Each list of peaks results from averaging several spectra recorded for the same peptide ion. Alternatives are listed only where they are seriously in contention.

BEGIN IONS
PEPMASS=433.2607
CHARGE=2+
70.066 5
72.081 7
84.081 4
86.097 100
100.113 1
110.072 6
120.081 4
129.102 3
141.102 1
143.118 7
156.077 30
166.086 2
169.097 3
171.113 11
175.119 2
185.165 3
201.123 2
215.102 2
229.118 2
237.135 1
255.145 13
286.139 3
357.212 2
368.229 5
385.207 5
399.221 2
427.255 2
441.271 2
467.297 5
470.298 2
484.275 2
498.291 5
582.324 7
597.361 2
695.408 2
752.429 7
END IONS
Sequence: LGLDVLVH
Est. probability: 99%
Alternatives: none found
PTMs: none; Molecular formula: C40H68N10O11; Intensity explained: 87%; Bond coverage: 7 of 7
Fragment ions: imm(L/I) (86.097), y1 (156.077), y2 (255.145), b2 (171.113), y5 (582.324), a2 (143.118), y7 (752.429), imm(V) (72.081), imm(H) (110.072), y3 (368.229), b5 (498.291), GLDV internal (385.207), y4 (467.297), GLD internal (286.139), DV internal (215.102), y6 (695.408), LD internal (229.118), a5 (470.298), DVLV internal (427.255), LDVL internal (441.271), LD-28 internal (201.123), b4 (399.221), y2-18 (237.135)

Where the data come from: Sample from Escherichia coli. Fragmentation = HCD.